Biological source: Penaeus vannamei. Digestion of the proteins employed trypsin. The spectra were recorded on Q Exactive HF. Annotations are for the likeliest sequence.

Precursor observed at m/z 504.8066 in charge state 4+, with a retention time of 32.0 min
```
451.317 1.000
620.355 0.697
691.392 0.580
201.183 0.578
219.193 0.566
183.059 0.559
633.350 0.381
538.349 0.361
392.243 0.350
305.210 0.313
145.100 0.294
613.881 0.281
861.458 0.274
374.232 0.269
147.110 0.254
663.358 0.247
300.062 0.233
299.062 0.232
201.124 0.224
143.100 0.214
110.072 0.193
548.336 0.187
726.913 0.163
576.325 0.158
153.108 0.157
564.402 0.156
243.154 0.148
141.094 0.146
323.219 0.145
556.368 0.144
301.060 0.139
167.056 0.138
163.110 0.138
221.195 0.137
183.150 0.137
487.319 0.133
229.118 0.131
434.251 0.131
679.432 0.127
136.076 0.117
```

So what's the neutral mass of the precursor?
2015.197 Da; that is (m/z − 1.00728) times 4.

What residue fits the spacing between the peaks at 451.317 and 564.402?
Observed 113.085, residue mass 113.084, matched to leucine or isoleucine (L/I).

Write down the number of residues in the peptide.
Number of residues: 10.

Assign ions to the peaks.
451.317	y1
564.402	y2
679.432	y3
556.368	y4(2+)
613.881	y5(2+)
392.243	b1
620.355	b3
691.392	b4
726.913	b8(2+)
487.319	b2-H2O
663.358	int(DK(itraq8)D)
305.210	cleaved tag

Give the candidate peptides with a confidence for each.
(itraq8)-SLDAVDK(itraq8)DIK(itraq8) (confidence 0.99)

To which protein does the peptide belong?
Oligomycin sensitivity conferral protein (C7M84_001091, A0A3R7QVW0), residues 42 to 51.

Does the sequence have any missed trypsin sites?
The enzyme failed to cut after K7, giving a count of 1.

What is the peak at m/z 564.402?
At m/z 564.402 the ion is y2, which denotes the last 2 residues (IK), charge 1+.

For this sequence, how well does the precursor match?
From the calculated m/z, 504.8080, an error of -2.9 ppm follows.